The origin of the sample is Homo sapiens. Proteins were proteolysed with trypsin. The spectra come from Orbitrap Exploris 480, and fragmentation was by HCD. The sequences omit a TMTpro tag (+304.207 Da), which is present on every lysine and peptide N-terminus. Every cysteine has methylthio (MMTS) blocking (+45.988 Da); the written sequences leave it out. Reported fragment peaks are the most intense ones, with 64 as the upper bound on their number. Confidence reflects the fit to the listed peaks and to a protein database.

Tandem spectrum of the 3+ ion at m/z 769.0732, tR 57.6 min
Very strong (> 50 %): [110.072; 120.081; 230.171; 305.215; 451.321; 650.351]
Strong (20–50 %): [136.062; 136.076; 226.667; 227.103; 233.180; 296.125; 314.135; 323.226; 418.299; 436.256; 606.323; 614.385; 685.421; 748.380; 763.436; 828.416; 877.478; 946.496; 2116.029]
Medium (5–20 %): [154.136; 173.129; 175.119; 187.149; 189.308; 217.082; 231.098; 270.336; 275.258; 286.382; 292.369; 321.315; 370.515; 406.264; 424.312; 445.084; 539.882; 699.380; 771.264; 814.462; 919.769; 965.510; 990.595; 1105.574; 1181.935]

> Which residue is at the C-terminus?
K = lysine.

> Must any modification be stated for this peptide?
Negative.

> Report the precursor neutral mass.
Neutral mass = 3 × (m/z − 1.00728) = 2304.198 Da.

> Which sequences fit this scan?
MVDINSPESLTEAYK, very high

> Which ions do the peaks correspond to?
{"y1": 451.32, "b3": 650.35, "whole tag": 305.22, "internal SPE-H2O": 296.13, "Y immonium": 136.08, "b4": 763.44, "b1": 436.26, "b6-H2O": 946.50, "y3": 685.42, "internal SPE": 314.14, "b5": 877.48, "y2": 614.39, "y4": 814.46}

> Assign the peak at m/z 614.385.
m/z 614.385 is assigned as y2, that is, the last 2 residues (YK), charge 1+.

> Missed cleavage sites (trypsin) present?
No, none.

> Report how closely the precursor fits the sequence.
Taking 769.0796 as the calculated m/z, the error equals -8.3 ppm.